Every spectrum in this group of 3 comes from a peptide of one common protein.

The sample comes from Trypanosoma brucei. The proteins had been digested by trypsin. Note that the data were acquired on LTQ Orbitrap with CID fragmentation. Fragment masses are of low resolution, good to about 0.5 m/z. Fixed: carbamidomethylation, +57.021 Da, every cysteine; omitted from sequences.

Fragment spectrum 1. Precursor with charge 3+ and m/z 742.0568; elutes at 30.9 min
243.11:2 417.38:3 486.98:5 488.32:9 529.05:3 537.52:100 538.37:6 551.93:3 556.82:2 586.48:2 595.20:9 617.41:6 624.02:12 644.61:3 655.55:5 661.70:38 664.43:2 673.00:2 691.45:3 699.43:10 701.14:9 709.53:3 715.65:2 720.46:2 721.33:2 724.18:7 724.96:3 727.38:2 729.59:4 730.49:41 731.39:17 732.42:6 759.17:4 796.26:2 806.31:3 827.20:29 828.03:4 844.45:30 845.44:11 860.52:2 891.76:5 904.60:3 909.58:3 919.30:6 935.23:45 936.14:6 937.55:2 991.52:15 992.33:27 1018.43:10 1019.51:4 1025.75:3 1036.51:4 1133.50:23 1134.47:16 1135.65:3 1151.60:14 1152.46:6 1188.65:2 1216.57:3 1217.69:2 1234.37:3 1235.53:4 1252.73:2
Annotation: 417.38 is y3; 488.32 is y4; 617.41 is y5; 731.39 is y6; 844.45 is y7; 486.98 is y8 2+; 537.52 is y9 2+; 1188.65 is y10; 595.20 is y10 2+; 644.61 is y11 2+; 701.14 is y12 2+; 827.20 is y14 2+; 935.23 is y16 2+; 624.02 is y16 3+; 991.52 is y17 2+; 661.70 is y17 3+; 699.43 is y18 3+; 243.11 is b2; 937.55 is b8; 1036.51 is b9; 1151.60 is b10; 1252.73 is b11; 904.60 is b16 2+; 1025.75 is b18 2+; 806.31 is b7-H2O; 1133.50 is b10-H2O; 732.42 is y6 13C; 845.44 is y7 13C; 1134.47 is b10-H2O 13C; 1152.46 is b10 13C
Assignment: EIISEHDIVDTKLNEAIER
Estimated confidence: 99%

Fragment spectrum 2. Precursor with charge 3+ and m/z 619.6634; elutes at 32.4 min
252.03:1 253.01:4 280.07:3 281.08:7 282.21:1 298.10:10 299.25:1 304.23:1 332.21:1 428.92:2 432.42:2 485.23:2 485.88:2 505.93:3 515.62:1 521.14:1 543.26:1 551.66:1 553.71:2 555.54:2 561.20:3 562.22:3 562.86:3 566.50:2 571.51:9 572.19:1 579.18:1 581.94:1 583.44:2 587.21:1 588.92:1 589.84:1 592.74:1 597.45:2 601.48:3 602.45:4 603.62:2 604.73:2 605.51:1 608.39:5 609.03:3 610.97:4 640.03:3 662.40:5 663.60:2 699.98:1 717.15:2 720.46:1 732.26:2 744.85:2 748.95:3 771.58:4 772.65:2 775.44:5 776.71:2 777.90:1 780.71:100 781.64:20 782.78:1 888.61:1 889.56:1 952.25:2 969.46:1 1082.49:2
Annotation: 432.42 is y3; 662.40 is y5; 775.44 is y6; 780.71 is y13 2+; 298.10 is b2; 485.23 is b8 2+; 1082.49 is b9; 771.58 is y13-H2O 2+; 280.07 is b2-H2O; 663.60 is y5 13C
Assignment: CHPAIYNLLLTEKER
Estimated confidence: 99%

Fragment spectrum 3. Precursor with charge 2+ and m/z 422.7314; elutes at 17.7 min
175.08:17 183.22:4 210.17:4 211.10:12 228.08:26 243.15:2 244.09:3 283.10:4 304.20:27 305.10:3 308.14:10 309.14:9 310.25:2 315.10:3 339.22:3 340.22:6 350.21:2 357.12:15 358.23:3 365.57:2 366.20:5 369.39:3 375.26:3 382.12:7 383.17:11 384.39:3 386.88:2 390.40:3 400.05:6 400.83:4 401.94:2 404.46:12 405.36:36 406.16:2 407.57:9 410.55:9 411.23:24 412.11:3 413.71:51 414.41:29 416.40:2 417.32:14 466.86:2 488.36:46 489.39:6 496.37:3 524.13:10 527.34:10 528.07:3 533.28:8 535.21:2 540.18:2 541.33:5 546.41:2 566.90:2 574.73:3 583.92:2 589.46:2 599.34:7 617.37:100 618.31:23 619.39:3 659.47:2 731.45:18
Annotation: 175.08 is y1; 304.20 is y2; 417.32 is y3; 488.36 is y4; 617.37 is y5; 731.45 is y6; 228.08 is b2; 357.12 is b3; 541.33 is b5; 599.34 is y5-H2O; 210.17 is b2-H2O; 211.10 is b2-NH3; 339.22 is b3-H2O; 340.22 is b3-NH3; 411.23 is b4-NH3; 413.71 is p-H2O 2+; 358.23 is b3 13C; 412.11 is b4-NH3 13C; 489.39 is y4 13C; 618.31 is y5 13C
Assignment: LNEAIER
Estimated confidence: 99%

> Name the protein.
Uncharacterized protein (Tb06.30P15.360, Q586H9).

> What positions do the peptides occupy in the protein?
EIISEHDIVDTKLNEAIER (229-247), LNEAIER (241-247), CHPAIYNLLLTEKER (349-363).

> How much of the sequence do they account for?
34 of 454 residues, which is 7%.